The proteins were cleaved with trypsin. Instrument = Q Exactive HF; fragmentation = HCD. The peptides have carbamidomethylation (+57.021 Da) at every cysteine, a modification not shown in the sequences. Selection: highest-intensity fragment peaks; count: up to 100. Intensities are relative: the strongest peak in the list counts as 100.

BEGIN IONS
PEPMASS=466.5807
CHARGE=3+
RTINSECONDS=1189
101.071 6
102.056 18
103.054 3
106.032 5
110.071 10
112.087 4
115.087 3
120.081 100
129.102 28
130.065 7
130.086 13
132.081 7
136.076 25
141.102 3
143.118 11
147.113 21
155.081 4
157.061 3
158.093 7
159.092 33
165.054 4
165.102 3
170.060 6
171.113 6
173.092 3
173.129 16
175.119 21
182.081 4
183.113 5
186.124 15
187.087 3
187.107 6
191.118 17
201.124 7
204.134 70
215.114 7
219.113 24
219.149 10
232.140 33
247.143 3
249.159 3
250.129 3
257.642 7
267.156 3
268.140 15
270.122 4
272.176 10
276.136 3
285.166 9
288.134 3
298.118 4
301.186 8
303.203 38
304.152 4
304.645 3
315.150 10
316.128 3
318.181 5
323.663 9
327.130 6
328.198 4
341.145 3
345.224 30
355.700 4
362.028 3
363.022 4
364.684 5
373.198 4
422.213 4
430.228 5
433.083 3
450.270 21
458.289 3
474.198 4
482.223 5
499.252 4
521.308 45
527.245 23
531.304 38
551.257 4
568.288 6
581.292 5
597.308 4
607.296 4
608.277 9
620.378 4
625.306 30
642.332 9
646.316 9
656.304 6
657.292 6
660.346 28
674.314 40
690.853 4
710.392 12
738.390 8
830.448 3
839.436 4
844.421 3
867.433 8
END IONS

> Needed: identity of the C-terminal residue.
R (arginine).

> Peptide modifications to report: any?
No modification to report.

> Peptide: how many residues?
Residues: 12.

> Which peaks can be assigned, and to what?
175.12 [y1], 232.14 [y2], 345.22 [y3], 531.30 [y4], 660.35 [y5], 625.31 [b6], 738.39 [b7], 867.43 [b8], 158.09 [y1-NH3], 215.11 [y2-NH3], 328.20 [y3-NH3], 257.64 [y4-NH3++], 642.33 [y5-H2O], 607.30 [b6-H2O], 608.28 [b6-NH3], 304.15 [b6-H2O++], 304.65 [b6-NH3++], 101.07 [a1], 597.31 [a6], 710.39 [a7], 839.44 [a8], 102.06 [immonium E], 110.07 [immonium H], 112.09 [immonium R-NH3], 159.09 [immonium W]

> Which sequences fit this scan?
QSHGKSLEWIGR (99%)

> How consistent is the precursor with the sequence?
A theoretical m/z of 466.5810 puts the error at -0.6 ppm.